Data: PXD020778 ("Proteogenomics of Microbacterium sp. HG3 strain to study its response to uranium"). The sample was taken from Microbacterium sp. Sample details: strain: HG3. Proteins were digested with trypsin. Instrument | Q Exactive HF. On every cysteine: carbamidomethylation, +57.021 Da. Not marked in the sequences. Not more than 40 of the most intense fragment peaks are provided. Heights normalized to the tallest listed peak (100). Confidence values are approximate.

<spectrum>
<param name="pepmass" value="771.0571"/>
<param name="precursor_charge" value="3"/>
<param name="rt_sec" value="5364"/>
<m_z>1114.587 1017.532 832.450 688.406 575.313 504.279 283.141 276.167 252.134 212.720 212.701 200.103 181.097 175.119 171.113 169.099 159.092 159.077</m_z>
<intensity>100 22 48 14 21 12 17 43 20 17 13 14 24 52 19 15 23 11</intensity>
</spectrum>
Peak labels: 175.119 [y1], 276.167 [y2], 504.279 [y4], 575.313 [y5], 688.406 [y6], 832.450 [y8], 1017.532 [y10], 1114.587 [y11], 169.099 [int(AP)], 171.113 [int(LG)], 283.141 [int(PGQ)], 159.092 [imm W]
Candidate peptides:
#1 EELGLAEWPTAPGQGSLAVETR	fairly confident
Mods: none
Elemental formula: C101H159N27O35
Theoretical neutral mass: 2310.1492 Da
Cleavages seen: 8 of 21
Order not shown by the fragments: E1-A11, G13-Q14, G15-S16, V19-E20